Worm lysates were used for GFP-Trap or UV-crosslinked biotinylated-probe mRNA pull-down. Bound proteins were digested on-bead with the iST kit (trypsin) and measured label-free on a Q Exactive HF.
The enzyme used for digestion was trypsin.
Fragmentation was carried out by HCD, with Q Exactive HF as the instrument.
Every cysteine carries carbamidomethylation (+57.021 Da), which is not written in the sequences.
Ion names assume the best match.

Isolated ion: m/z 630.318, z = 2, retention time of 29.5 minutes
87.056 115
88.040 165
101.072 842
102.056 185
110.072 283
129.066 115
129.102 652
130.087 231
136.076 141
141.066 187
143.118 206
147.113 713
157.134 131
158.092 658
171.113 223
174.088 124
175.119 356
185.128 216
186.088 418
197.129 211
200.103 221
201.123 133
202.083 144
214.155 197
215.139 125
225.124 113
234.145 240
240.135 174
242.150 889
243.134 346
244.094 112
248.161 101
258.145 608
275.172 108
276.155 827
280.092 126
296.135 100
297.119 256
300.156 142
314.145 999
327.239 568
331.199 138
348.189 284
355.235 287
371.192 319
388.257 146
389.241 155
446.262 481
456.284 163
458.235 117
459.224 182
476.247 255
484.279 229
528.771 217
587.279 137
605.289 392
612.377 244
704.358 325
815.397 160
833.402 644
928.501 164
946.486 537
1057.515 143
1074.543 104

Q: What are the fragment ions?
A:
- 147.113: y1
- 234.145: y2
- 348.189: y3
- 476.247: y4
- 605.289: y5
- 704.358: y6
- 833.402: y7
- 946.486: y8
- 1074.543: y9
- 186.088: b2
- 314.145: b3
- 129.102: y1-H2O
- 130.087: y1-NH3
- 458.235: y4-H2O
- 459.224: y4-NH3
- 587.279: y5-H2O
- 815.397: y7-H2O
- 1057.515: y9-NH3
- 528.771: y9-H2O++
- 296.135: b3-H2O
- 297.119: b3-NH3
- 87.056: a1
- 158.092: a2
- 371.192: internal QIE
- 101.072: Imm-Q
- 102.056: Imm-E

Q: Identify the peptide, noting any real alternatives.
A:
- NAQIEVEQNSK | 0.99

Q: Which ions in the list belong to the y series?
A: y1, y2, y3, y4, y5, y6, y7, y8 and y9.

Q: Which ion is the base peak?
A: Identity of m/z 314.145: b3 - the first 3 residues (NAQ), charge 1+.

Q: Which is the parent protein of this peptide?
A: Protein containing ALS2cr12 (ALS2CR12) signature (B0507.8, Q22882, Caenorhabditis elegans), residues 82 to 92.

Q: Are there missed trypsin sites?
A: Count: 0.